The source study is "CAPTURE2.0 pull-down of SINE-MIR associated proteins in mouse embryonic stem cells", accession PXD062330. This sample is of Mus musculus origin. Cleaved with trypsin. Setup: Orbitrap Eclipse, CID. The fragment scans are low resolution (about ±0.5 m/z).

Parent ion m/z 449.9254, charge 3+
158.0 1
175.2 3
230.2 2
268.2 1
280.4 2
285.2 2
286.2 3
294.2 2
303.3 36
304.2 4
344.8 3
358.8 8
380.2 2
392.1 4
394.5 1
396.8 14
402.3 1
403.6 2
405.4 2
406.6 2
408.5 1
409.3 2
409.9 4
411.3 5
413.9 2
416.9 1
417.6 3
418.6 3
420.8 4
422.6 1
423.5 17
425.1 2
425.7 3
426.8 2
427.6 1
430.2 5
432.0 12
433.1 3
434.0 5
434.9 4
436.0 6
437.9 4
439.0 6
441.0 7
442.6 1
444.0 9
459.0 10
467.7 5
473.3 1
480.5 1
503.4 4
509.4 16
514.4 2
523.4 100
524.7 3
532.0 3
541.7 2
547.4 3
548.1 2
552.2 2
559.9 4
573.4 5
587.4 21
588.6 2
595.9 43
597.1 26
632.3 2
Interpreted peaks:
175.2 → y1+
303.3 → y2+
432.0 → y3+
503.4 → y4+
632.3 → y5+
423.5 → b3++
459.0 → b4++
523.4 → b5++
587.4 → b1+ or b6++
444.0 → prec-H2O+++
433.1 → y3+ 13C
Rank 1: (tmt)-K(tmt)EEAEQR (prob. 99%)
Calculated monoisotopic mass: 1346.7560 Da; Mass error: -1.2 ppm; Explained intensity: 47%; Bonds covered: 5 of 6; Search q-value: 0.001; Species: Mus musculus